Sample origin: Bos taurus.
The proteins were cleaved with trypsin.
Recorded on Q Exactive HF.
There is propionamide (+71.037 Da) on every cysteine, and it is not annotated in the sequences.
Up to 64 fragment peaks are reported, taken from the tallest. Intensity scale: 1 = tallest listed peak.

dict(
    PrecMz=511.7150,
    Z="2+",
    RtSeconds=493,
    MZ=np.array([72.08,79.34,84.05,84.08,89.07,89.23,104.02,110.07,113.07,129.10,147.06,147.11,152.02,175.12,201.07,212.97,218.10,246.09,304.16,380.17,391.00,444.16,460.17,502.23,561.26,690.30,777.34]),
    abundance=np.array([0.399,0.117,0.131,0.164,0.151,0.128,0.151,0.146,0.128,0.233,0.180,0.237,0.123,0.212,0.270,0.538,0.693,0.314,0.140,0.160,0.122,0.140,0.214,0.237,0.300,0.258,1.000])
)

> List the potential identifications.
ACSEQEER, confident, 99%

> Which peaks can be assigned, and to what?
{"84.05": "imm(E-H2O)", "175.12": "y1", "218.10": "a2", "246.09": "b2", "304.16": "y2", "380.17": "y6-H2O++", "561.26": "y4", "690.30": "y5", "777.34": "y6"}

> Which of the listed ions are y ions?
y1, y2, y4, y5 and y6.

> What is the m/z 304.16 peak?
Peak m/z 304.16 -> y2: the last 2 residues (ER), charge 1+.

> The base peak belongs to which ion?
It is y6 at m/z 777.34: the last 6 residues (SEQEER), charge 1+.

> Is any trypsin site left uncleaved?
None present.